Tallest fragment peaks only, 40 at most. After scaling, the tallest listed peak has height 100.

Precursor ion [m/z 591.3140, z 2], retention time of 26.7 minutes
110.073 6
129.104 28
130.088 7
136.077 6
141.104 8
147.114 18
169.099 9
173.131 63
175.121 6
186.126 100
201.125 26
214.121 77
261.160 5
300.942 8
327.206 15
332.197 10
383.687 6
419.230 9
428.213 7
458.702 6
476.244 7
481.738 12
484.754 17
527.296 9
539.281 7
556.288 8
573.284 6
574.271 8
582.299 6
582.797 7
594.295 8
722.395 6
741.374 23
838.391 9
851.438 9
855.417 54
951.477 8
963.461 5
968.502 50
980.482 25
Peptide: NVINGGAHSANK (confidence 99%)
Chemical formula: C48H80N18O17; Calculated monoisotopic mass: 1180.5949 Da; Error: +15.7 ppm; Cleavages seen: 8 of 11; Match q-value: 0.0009; Order taken from the database: N1-V2, G5-A7
Labelled peaks: 147.114 is y1 | 261.160 is y2 | 332.197 is y3 | 419.230 is y4 | 556.288 is y5 | 741.374 is y8 | 855.417 is y9 | 428.213 is y9(2+) | 968.502 is y10 | 484.754 is y10(2+) | 214.121 is b2 | 327.206 is b3 | 129.104 is y1-H2O | 130.088 is y1-NH3 | 838.391 is y9-NH3 | 951.477 is y10-NH3 | 476.244 is y10-NH3(2+) | 186.126 is a2 | 582.797 is precursor-NH3(2+) | 110.073 is immonium H

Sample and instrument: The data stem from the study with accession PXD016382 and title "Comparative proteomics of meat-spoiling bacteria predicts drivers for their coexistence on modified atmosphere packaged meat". Recorded for this sample: material: bacterial cells; medium: meat simulation medium; time: exponential growth phase. Digested with trypsin. Run on Q Exactive HF-X, fragmented with HCD.